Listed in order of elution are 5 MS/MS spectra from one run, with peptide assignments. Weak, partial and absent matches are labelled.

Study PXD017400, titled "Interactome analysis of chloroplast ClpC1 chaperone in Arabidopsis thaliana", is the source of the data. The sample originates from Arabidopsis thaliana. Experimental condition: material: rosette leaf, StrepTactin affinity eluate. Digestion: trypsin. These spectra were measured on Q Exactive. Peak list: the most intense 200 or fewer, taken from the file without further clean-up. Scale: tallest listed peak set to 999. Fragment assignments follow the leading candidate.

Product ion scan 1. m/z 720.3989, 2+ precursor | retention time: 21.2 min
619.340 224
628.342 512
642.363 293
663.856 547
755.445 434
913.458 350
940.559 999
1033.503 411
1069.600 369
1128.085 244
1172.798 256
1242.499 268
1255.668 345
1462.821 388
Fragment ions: y6 642.363 | y7 +L 755.445 | y9 +GK 940.559 | y10 +E 1069.600 | y11 +E(cam) 1255.668 | y11²⁺ 628.342 | y12²⁺ +A 663.856 | b8 913.458 | y11-H2O²⁺ 619.340
Shortlist:
#1 LAE(cam)EGKLDPVVGR | 75%
Neutral mass: 1438.783 Da

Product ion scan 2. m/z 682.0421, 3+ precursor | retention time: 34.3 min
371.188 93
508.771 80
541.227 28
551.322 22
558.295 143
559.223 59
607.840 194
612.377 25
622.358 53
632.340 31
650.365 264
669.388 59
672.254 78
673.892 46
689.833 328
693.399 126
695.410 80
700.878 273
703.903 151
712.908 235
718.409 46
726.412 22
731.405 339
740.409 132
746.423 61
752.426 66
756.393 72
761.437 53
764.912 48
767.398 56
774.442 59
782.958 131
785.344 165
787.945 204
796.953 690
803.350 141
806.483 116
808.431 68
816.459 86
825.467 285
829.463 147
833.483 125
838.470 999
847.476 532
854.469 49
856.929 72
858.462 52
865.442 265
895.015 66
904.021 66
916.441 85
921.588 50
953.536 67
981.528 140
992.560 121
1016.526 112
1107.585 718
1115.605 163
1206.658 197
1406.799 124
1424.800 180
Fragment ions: no assignments
Shortlist: no reliable match
Neutral mass: 2043.104 Da

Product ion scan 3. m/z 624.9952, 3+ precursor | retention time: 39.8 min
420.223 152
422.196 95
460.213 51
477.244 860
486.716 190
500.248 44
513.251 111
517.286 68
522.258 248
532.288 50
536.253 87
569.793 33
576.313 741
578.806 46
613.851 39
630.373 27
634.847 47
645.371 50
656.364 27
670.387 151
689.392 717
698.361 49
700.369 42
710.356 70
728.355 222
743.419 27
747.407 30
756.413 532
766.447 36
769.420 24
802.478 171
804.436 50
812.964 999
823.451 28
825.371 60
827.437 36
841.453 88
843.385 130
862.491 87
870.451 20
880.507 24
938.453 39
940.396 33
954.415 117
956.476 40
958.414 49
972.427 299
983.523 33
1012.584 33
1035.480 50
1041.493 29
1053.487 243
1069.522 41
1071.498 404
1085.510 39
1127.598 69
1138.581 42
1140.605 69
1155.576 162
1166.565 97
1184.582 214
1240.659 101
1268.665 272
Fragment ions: y4 420.223 | y5 +G 477.244 | y6 +V 576.313 | y7 +L 689.392 | y8 +I 802.478 | b6 728.355 | b7 +D 843.385 | b7²⁺ 422.196 | b8 +E 972.427 | b8²⁺ 486.716 | b9 +V 1071.498 | b9²⁺ 536.253 | b10 +I 1184.582 | y5-NH3 460.213 | y10-H2O 1012.584 | b7-H2O 825.371 | b8-H2O 954.415 | b9-H2O 1053.487 | b10-H2O 1166.565
Shortlist:
#1 LSFKDIDEVILVGGSTR with an aluminium ion in place of three protons (+23.958 Da); the site is not settled | 90%
Neutral mass: 1871.964 Da

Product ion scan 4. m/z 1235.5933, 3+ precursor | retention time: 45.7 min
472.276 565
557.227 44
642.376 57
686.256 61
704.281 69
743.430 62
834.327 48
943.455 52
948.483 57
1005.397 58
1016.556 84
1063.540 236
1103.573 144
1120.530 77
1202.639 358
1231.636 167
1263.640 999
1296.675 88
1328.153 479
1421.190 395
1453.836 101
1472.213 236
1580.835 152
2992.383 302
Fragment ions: y4 472.276 | y6 +GI 642.376 | y7 +T 743.430 | y9 +SW 1016.556 | y10 +S 1103.573 | y11 +V 1202.639 | y14 +QHI 1580.835 | y17²⁺ +SDI 948.483 | y19²⁺ +TE 1063.540 | y23²⁺ 1263.640 | y24²⁺ +E 1328.153 | y26²⁺ +GE 1421.190 | y23-CH4SO²⁺ 1231.636
Shortlist:
#1 MSKAESETGEEGPM(ox)VTESDIQHIVSSWTGIPVEK | 90%
Modified residues: oxidation on M14
Formula: C157H250N40O59S2
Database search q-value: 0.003
Neutral mass: 3703.758 Da

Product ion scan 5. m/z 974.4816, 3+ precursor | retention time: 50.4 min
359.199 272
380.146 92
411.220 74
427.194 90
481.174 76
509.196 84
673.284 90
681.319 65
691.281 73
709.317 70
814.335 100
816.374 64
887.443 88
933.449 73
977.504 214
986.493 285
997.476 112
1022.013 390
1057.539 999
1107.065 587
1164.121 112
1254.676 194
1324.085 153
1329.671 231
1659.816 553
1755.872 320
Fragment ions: y3 +PDK 359.199 | y8 977.504 | y13 1659.816 | y16²⁺ +AQL 986.493 | y17²⁺ +A 1022.013 | y18²⁺ +A 1057.539 | y19²⁺ +V 1107.065 | b3 +YTD 380.146 | b4 +E 509.196 | b6 +SL 709.317 | y14-NH3 1755.872 | b6-H2O 691.281
Shortlist:
#1 YTDESLVAAAQLS(fo)YQYISDRFLPDK | 35%
Neutral mass: 2920.423 Da